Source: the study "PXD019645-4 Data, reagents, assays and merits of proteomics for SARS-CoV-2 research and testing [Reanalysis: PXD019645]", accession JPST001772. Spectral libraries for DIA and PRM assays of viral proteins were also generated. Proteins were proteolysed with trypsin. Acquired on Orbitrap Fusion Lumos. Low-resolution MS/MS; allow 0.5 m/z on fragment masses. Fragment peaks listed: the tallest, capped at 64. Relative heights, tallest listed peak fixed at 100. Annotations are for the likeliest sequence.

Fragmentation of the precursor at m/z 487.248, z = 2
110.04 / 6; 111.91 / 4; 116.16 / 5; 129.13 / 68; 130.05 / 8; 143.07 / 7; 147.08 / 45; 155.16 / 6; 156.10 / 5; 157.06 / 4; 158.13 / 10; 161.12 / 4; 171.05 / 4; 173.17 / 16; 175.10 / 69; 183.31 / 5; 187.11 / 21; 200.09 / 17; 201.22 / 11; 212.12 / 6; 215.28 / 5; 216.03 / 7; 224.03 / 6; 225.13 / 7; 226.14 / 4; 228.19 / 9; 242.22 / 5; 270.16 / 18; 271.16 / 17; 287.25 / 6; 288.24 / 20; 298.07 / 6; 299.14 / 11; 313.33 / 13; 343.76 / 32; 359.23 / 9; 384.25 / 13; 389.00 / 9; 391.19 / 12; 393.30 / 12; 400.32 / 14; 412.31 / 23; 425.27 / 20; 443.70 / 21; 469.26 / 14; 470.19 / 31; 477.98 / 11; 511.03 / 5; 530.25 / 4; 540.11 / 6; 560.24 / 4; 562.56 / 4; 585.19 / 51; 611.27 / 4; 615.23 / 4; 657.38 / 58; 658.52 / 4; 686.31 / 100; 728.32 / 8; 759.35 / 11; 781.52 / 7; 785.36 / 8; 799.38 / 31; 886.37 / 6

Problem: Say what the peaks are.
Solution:
425.27	y3+ +HLR
585.19	y4+ +C[+57.0215]
686.31	y5+ +T
799.38	y6+ +L
886.37	y7+ +S
443.70	y7++
158.13	y1-NH3+
147.08	a2+
175.10	y1+ or b2+
270.16	b3-H2O+ or y2-H2O+
288.24	y2+ or b3+
343.76	y5++ or b6++
391.19	y6-H2O++ or b7-H2O++
400.32	y6++ or b7++
110.04	imm(H)

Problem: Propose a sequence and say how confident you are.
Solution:
1. SSLTC[+57.0215]HLR: almost certain, 99%

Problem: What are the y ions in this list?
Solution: y3, y4, y5, y6 and y7.